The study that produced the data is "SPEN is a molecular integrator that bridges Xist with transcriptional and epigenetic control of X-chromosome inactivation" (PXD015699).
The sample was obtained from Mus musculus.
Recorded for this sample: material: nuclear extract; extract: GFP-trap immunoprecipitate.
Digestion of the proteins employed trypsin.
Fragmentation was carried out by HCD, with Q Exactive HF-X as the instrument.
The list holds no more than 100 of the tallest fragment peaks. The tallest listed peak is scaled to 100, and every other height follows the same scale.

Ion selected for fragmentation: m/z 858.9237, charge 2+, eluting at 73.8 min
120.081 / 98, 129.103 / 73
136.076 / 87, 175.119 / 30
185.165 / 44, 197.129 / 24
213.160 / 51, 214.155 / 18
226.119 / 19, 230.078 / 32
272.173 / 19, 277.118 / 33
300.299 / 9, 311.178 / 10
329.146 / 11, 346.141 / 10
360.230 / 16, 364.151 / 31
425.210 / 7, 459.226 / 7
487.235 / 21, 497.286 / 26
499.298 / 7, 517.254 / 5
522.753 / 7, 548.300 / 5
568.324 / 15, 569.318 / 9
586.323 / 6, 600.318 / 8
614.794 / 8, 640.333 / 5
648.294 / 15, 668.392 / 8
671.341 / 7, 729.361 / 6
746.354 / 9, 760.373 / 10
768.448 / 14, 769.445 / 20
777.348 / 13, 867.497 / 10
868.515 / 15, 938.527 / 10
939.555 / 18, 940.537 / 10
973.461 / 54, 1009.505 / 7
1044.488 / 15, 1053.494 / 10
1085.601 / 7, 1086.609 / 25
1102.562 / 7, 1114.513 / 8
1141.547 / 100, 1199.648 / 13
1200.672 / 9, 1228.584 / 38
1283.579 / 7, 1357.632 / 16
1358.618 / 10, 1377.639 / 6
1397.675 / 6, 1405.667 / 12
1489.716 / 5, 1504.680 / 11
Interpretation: LVFESPAPVEMMNPR (firm, 99%)
Modifications: none
Chemical formula: C76H121N19O22S2
Mass error: -2.7 ppm
Intensity explained: 51%
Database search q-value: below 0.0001
Protein match: E3 ubiquitin-protein ligase TRAIP (Traip, Q8VIG6)
Position in protein: 291-305
Organism: Mus musculus
Order not fixed by the main ion series: L1-V2, P8-V9, M12-N13
Fragment ions: imm. F 120.081; y1 175.119; a2 185.165; PV internal 197.129; b2 213.160; y2 272.173; FE internal 277.118; FES-H2O internal 346.141; b3 360.230; FES internal 364.151; y8^2+ 487.235; y4 517.254; y9^2+ 522.753; y11^2+ 614.794; y5 648.294; y6 777.348; y8 973.461; y9 1044.488; y10 1141.547; y11 1228.584; y12 1357.632; y13 1504.680